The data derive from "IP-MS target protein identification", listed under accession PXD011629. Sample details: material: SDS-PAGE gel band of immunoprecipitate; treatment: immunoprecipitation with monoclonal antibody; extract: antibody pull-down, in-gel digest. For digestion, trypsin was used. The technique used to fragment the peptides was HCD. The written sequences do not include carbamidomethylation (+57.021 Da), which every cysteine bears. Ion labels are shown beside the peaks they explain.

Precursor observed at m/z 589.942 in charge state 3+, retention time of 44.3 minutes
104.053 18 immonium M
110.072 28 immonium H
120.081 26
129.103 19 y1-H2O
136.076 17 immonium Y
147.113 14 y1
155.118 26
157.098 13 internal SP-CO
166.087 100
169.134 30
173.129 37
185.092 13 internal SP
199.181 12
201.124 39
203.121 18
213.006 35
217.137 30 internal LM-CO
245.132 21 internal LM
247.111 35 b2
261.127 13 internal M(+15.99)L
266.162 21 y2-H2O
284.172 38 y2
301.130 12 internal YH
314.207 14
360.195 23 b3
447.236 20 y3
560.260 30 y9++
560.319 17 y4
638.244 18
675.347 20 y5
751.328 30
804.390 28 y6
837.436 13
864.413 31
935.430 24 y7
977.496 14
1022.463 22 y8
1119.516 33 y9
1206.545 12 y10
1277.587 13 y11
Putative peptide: VM(+15.99)LMASPSMEDLYHK
Certainty: confident, 99%
Theoretical neutral mass: 1766.8042 Da | Share of listed intensity explained: 55% | Species: Homo sapiens | Observed mass: 1766.804 Da | Order not fixed by the main ion series: V1-M2